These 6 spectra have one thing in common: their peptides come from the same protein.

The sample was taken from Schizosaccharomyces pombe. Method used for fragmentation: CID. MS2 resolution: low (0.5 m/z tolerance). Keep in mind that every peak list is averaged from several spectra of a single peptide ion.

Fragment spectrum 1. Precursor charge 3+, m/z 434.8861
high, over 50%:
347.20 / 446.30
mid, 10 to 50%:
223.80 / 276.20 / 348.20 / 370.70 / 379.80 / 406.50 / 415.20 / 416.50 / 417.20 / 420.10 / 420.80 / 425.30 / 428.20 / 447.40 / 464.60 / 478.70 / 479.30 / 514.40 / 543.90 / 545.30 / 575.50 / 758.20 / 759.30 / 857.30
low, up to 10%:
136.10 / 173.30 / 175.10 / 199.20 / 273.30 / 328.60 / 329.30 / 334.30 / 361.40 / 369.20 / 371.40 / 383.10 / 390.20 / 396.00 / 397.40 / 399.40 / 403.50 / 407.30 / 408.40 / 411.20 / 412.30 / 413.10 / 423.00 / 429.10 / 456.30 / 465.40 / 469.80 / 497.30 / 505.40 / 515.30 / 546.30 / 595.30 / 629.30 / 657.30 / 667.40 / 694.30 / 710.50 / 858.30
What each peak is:
| m/z | ion |
|---|---|
| 347.20 | y3 |
| 446.30 | y4 |
| 478.70 | b9 2+ |
| 415.20 | y8 2+ |
| 420.10 | b8-H2O 2+ |
| 758.20 | b7 |
| 857.30 | b8 |
| 379.80 | b7 2+ |
| 545.30 | y5 |
| 428.20 | y4-H2O |
| 276.20 | y2 |
| 370.70 | b7-H2O 2+ |
| 223.80 | y4 2+ |
| 759.30 | b7 isotope |
| 447.40 | y4 isotope |
| 514.40 | b10 2+ |
| 273.30 | y5 2+ |
| 469.80 | b9-H2O 2+ |
| 858.30 | b8 isotope |
| 629.30 | b6 |
| 136.10 | imm. Y |
| 546.30 | y5 isotope |
| 657.30 | y6-NH3 |
Leading candidate: SSHYPGEVVATR
Match probability: 0.99

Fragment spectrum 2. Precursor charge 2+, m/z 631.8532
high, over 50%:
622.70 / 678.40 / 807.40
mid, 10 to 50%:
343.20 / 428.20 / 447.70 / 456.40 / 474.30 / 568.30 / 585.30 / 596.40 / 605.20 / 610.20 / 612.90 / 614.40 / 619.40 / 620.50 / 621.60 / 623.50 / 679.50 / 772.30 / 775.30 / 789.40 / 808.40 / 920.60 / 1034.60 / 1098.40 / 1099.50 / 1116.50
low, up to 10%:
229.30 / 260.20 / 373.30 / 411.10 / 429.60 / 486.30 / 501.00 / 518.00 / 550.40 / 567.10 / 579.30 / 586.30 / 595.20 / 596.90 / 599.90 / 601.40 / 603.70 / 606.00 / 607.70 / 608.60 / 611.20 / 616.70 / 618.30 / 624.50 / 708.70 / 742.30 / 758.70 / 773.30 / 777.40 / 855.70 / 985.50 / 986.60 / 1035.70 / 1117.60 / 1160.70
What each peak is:
| m/z | ion |
|---|---|
| 807.40 | y7 |
| 678.40 | y6 |
| 622.70 | precursor-H2O 2+ |
| 474.30 | y4 |
| 1034.60 | y9 |
| 585.30 | b5 |
| 772.30 | b7-NH3 |
| 808.40 | y7 isotope |
| 920.60 | y8 |
| 428.20 | a4 |
| 568.30 | b5-NH3 |
| 679.50 | y6 isotope |
| 1116.50 | b10 |
| 343.20 | b3 |
| 456.40 | b4 or y4-H2O |
| 789.40 | b7 |
| 1035.70 | y9 isotope |
| 518.00 | y9 2+ |
| 373.30 | y3 |
| 986.60 | b9-NH3 |
| 985.50 | b9-H2O |
| 260.20 | y2 |
| 1117.60 | b10 isotope |
| 773.30 | b7-NH3 isotope |
| 586.30 | b5 isotope |
Leading candidate: LDNLEGFTIIK
Match probability: 0.99

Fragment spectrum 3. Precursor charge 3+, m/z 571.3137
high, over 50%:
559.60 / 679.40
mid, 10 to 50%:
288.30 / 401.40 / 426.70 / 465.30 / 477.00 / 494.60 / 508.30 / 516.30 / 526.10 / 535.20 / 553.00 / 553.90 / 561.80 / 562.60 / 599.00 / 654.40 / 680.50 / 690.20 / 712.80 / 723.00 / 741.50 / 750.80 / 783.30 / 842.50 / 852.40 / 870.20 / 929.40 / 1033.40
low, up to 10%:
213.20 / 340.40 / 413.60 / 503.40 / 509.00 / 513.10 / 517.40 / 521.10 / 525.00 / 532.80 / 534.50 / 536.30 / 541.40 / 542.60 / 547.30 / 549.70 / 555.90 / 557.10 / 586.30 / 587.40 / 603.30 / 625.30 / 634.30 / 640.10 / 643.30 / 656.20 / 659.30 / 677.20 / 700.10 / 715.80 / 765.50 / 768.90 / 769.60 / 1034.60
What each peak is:
| m/z | ion |
|---|---|
| 679.40 | y5 |
| 741.50 | y13-H2O 2+ |
| 516.30 | y4 |
| 508.30 | b10-H2O 2+ |
| 712.80 | b13 2+ |
| 750.80 | y13 2+ |
| 1033.40 | b10 |
| 654.40 | b7 |
| 465.30 | y7 2+ |
| 426.70 | b9-H2O 2+ |
| 599.00 | b11 2+ |
| 929.40 | y7 |
| 401.40 | y3 |
| 842.50 | y6 |
| 680.50 | y5 isotope |
| 783.30 | b8 |
| 288.30 | y2 |
| 769.60 | b14 2+ |
| 643.30 | y11 2+ |
| 213.20 | b2 |
| 541.40 | b6 |
| 700.10 | y12 2+ |
| 586.30 | y9 2+ |
| 340.40 | y5 2+ |
| 765.50 | b8-H2O |
| 1034.60 | b10 isotope |
Leading candidate: LVTLGGLESYYDIIR
Match probability: 0.99

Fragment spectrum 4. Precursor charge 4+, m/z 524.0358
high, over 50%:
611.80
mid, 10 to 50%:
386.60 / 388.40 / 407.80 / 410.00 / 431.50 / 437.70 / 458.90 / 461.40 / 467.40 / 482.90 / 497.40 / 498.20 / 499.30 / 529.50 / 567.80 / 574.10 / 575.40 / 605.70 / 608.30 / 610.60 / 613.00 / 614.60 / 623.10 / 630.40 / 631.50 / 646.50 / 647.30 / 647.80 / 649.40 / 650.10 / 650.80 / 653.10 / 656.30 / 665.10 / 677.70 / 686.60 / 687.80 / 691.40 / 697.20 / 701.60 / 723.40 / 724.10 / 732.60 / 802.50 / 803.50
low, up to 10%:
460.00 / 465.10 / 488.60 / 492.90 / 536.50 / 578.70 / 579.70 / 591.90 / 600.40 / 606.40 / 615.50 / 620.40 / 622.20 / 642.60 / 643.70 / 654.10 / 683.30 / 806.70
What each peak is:
| m/z | ion |
|---|---|
| 611.80 | y17 3+ |
| 802.50 | y8 |
| 732.60 | b13 2+ |
| 388.40 | y4 |
| 630.40 | y6 |
| 646.50 | b11 2+ |
| 529.50 | b9 2+ |
| 701.60 | y7 |
| 631.50 | y6 isotope |
| 803.50 | y8 isotope |
Leading candidate: M[+15.9949]LIIGRGYHYATALEGALK
Match probability: 0.98

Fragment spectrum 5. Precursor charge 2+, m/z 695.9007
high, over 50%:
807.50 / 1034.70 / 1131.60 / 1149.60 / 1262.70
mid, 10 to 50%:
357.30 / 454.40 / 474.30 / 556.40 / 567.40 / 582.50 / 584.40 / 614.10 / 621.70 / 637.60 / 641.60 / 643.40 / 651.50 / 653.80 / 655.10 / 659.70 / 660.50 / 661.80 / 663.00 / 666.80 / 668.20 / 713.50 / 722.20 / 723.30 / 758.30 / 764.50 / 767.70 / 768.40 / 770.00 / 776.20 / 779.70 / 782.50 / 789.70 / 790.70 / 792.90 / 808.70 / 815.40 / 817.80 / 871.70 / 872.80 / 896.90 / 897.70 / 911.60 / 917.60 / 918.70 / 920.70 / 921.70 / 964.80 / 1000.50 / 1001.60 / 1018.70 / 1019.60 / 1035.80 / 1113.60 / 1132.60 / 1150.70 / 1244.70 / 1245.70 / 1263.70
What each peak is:
| m/z | ion |
|---|---|
| 807.50 | y7 |
| 1149.60 | y10 |
| 1131.60 | b10 |
| 1262.70 | y11 |
| 1034.70 | y9 |
| 1244.70 | b11 |
| 920.70 | y8 |
| 1132.60 | b10 isotope |
| 1018.70 | b9 |
| 1150.70 | y10 isotope |
| 1263.70 | y11 isotope |
| 1245.70 | b11 isotope |
| 1000.50 | b9-H2O |
| 917.60 | b8 |
| 1035.80 | y9 isotope |
| 357.30 | b3 |
| 660.50 | y6-H2O |
| 713.50 | b6 |
| 1019.60 | b9 isotope |
| 1001.60 | b9-H2O isotope |
| 1113.60 | b10-H2O |
| 918.70 | b8 isotope |
| 474.30 | y4 |
| 921.70 | y8 isotope |
| 567.40 | b5-NH3 |
| 584.40 | b5 |
| 454.40 | b4-NH3 |
| 556.40 | a5 |
Leading candidate: KLDNLEGFTIIK
Match probability: 0.99

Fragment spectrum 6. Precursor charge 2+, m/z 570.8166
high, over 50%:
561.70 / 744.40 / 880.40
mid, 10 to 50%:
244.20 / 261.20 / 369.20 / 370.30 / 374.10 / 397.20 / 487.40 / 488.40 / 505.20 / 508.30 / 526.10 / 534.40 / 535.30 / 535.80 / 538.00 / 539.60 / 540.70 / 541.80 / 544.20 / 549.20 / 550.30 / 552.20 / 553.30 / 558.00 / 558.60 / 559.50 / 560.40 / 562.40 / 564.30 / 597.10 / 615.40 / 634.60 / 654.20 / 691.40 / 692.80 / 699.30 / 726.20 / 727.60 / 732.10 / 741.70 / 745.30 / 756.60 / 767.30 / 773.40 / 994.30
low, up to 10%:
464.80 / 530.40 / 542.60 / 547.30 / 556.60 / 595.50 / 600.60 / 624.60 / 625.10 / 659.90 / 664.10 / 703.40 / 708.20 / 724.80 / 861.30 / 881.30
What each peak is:
| m/z | ion |
|---|---|
| 561.70 | precursor-H2O 2+ |
| 744.40 | y6 |
| 880.40 | b8 |
| 767.30 | b7 |
| 397.20 | b4 |
| 615.40 | y5 |
| 526.10 | b5 |
| 261.20 | y2 |
| 487.40 | y4 |
| 374.10 | y3 |
| 369.20 | a4 |
| 654.20 | b6 |
| 994.30 | b9 |
| 745.30 | y6 isotope |
| 508.30 | b5-H2O |
| 488.40 | y4 isotope |
| 464.80 | y8 2+ |
| 881.30 | b8 isotope |
Leading candidate: Q[-17.0265]TAIEQLINK
Match probability: 0.99

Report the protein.
Probable glutamine--fructose-6-phosphate aminotransferase [isomerizing] (SPBC12C2.11, Q09740).

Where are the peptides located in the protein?
SSHYPGEVVATR (181-192), LVTLGGLESYYDIIR (366-380), QTAIEQLINK (545-554), MLIIGRGYHYATALEGALK (557-575), KLDNLEGFTIIK (640-651), LDNLEGFTIIK (641-651).

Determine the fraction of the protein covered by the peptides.
68 of 696 residues, which is 10%.